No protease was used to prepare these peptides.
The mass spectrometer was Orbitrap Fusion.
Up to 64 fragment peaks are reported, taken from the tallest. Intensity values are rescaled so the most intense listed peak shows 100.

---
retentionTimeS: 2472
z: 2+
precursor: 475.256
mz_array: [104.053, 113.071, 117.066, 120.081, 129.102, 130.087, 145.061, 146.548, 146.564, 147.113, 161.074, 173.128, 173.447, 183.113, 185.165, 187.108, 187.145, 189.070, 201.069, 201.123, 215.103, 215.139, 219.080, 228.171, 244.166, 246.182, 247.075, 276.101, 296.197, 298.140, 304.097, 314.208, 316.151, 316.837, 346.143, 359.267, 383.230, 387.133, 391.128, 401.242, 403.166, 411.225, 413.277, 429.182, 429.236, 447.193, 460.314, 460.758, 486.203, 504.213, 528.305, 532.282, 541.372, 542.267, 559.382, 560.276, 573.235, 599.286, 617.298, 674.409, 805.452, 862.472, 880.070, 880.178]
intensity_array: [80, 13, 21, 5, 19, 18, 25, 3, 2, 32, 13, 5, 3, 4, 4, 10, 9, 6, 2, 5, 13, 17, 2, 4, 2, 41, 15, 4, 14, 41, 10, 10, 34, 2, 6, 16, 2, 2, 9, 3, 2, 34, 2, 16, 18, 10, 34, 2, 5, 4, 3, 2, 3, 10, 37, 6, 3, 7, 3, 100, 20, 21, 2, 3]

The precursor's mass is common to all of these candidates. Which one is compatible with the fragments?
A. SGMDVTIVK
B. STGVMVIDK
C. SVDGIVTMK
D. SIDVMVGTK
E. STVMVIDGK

Answer: A (SGMDVTIVK). A count of matched b and y ions gives 11 for A, 2 for B, 3 for C, 4 for D and 2 for E.

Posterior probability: 0.99
Labelled peaks: 104.053 is immonium M, 117.066 is a2, 129.102 is y1-H2O, 130.087 is y1-NH3, 145.061 is b2, 147.113 is y1, 161.074 is internal GM-CO, 173.128 is internal VT-CO, 183.113 is internal VT-H2O, 187.108 is internal DV-CO, 187.145 is internal TI-CO, 189.070 is internal GM, 201.123 is internal VT, 215.103 is internal DV, 215.139 is internal TI, 219.080 is internal MD-CO, 228.171 is y2-H2O, 246.182 is y2, 247.075 is internal MD, 276.101 is b3, 296.197 is internal VTI-H2O, 298.140 is internal DVT-H2O, 304.097 is internal GMD, 314.208 is internal VTI, 316.151 is internal DVT, 346.143 is internal MDV, 359.267 is y3, 391.128 is b4, 403.166 is internal GMDV, 413.277 is internal VTIV, 429.236 is internal DVTI, 447.193 is internal MDVT, 460.314 is y4, 541.372 is y5-H2O, 559.382 is y5, 573.235 is b6-H2O, 674.409 is y6, 805.452 is y7, 862.472 is y8